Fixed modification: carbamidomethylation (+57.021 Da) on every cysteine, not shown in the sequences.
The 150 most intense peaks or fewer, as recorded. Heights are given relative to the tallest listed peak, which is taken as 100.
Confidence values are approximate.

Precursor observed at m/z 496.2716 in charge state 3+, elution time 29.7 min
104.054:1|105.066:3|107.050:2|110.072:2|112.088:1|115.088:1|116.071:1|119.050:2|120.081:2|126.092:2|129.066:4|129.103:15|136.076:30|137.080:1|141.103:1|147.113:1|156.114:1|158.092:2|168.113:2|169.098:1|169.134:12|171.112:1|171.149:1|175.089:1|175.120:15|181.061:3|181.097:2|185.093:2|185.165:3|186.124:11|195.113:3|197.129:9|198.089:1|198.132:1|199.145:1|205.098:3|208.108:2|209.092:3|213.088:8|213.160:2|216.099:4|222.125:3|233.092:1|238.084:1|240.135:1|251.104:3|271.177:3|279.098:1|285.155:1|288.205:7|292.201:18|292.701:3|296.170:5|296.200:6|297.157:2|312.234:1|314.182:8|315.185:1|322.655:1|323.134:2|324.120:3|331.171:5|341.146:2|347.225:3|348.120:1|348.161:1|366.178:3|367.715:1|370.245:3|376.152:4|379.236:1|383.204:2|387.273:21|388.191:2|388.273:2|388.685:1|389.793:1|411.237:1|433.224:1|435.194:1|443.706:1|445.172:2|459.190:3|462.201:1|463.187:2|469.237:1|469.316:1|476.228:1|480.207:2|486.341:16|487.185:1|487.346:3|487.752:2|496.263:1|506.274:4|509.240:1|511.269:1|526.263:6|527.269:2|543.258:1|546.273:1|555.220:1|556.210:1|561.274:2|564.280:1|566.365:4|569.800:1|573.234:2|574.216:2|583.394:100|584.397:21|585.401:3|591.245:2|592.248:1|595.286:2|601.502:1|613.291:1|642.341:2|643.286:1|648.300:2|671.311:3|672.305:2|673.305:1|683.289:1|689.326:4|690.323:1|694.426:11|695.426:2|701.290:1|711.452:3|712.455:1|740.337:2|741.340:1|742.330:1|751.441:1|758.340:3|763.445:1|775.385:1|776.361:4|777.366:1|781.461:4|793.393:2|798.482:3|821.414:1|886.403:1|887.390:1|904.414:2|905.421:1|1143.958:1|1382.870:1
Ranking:
1. GKQPDYSQPVVLR	98%
PTMs: none; Precursor mass error: -0.7 ppm; Cleavages seen: 11 of 12; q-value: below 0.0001; Source protein: Ribosome-interacting GTPase 1 (FUG_LOCUS122124, A0A4E9D638); Order not shown by the fragments: G1-K2
Peak annotations: 175.120 (y_1); 288.205 (y_2); 387.273 (y_3); 486.341 (y_4); 583.394 (y_5); 292.201 (y_5++); 711.452 (y_6); 798.482 (y_7); 186.124 (b_2); 314.182 (b_3); 411.237 (b_4); 526.263 (b_5); 689.326 (b_6); 776.361 (b_7); 388.685 (b_7++); 904.414 (b_8); 158.092 (y_1-NH3); 271.177 (y_2-NH3); 370.245 (y_3-NH3); 469.316 (y_4-NH3); 566.365 (y_5-NH3); 694.426 (y_6-NH3); 781.461 (y_7-NH3); 642.341 (y_11-H2O++); 168.113 (b_2-H2O); 169.098 (b_2-NH3); 296.170 (b_3-H2O); 297.157 (b_3-NH3); 509.240 (b_5-NH3); 671.311 (b_6-H2O); 672.305 (b_6-NH3); 886.403 (b_8-H2O); 887.390 (b_8-NH3); 443.706 (b_8-H2O++); 169.134 (int. PV-CO); 171.149 (int. VV-CO); 185.093 (int. PD-CO); 185.165 (int. VL-CO); 197.129 (int. PV); 198.089 (int. SQ-H2O); 199.145 (int. VV); 213.088 (int. PD); 213.160 (int. VL); 216.099 (int. SQ); 233.092 (int. YS-H2O); 251.104 (int. YS); 279.098 (int. DY); 296.200 (int. PVV); 341.146 (int. QPD); 376.152 (int. PDY); 463.187 (int. PDYS); 591.245 (int. PDYSQ); 112.088 (imm(R-NH3)); 136.076 (imm(Y)); 137.080 (imm(Y) 13C); 198.132 (int. PV 13C); 292.701 (y_5++ 13C); 315.185 (b_3 13C); 388.273 (y_3 13C); 487.346 (y_4 13C); 527.269 (b_5 13C); 584.397 (y_5 13C); 585.401 (y_5 13C2); 592.248 (int. PDYSQ 13C); 673.305 (b_6-NH3 13C); 690.323 (b_6 13C); 695.426 (y_6-NH3 13C); 712.455 (y_6 13C); 777.366 (b_7 13C); 905.421 (b_8 13C)

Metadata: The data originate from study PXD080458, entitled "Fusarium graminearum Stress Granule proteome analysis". Derived from Fusarium graminearum. Sample details: extract: stress granule-enriched fraction. Proteins were digested with trypsin. MS used: Q Exactive.